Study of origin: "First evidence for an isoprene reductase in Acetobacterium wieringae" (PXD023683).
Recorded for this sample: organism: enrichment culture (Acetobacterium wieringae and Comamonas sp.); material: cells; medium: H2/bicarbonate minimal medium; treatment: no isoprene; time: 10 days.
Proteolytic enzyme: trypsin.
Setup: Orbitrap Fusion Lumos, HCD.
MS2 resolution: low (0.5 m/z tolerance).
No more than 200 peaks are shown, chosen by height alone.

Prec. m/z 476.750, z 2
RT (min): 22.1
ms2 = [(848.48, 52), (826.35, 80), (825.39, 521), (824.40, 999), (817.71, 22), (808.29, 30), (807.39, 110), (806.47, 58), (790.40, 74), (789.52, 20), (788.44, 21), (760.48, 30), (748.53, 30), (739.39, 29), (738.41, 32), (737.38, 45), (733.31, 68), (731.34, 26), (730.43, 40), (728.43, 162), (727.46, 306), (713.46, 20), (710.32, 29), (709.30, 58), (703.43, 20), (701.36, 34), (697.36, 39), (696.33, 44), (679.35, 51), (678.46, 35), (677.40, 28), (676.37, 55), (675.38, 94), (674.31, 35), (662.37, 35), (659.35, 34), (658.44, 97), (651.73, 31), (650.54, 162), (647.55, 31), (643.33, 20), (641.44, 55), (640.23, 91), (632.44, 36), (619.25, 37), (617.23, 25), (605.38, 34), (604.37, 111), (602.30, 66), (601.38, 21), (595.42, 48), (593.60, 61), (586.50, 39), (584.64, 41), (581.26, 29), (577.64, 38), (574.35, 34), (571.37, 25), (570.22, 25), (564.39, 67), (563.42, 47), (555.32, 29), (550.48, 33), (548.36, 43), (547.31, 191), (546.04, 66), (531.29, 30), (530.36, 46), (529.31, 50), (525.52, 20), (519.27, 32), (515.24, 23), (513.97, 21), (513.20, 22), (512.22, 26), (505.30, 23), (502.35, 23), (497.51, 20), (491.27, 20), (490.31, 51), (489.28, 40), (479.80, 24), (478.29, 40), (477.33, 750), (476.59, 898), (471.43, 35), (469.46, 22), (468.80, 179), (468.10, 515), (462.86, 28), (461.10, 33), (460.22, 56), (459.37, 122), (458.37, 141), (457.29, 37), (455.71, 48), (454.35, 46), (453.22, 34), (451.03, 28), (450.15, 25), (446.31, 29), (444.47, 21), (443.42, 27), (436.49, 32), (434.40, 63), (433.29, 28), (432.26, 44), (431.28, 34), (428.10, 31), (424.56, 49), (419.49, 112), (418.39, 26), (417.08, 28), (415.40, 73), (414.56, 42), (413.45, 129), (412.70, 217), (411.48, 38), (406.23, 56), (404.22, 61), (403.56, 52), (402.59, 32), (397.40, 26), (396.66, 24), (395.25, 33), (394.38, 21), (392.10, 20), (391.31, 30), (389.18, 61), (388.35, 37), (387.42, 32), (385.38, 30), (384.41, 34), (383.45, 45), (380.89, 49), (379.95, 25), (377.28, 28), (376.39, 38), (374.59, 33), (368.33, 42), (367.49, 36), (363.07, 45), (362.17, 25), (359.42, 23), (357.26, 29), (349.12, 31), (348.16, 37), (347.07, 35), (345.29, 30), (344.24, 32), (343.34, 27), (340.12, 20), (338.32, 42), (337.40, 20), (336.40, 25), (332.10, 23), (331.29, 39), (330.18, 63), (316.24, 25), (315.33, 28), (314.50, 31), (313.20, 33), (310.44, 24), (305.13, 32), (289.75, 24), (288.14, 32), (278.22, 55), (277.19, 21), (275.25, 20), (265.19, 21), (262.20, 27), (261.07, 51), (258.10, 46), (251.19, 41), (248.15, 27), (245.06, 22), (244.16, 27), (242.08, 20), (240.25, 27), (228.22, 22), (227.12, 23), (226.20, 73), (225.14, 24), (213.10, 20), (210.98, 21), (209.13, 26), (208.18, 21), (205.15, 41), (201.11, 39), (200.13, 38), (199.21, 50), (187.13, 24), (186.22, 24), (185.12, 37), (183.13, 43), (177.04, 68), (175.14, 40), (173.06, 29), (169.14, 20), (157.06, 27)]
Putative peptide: KPSYAQMK
Confidence: secure
Mods: none
Formula: C42H69N11O12S
Calculated monoisotopic mass: 951.4848 Da
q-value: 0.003
Ions assigned:
824.40,y(7)
825.39,y(7) isotope
468.10,p-H2O^2
727.46,y(6)
412.70,y(7)^2
547.31,b(5)
728.43,y(6) isotope
458.37,b(4)-H2O
807.39,y(7)-NH3
658.44,b(6)-NH3
675.38,b(6)
640.23,y(5)
226.20,b(2)
406.23,y(3)
278.22,y(2)
548.36,b(5) isotope
659.35,b(6)-NH3 isotope
313.20,b(3)
808.29,y(7)-NH3 isotope
209.13,b(2)-NH3
208.18,b(2)-H2O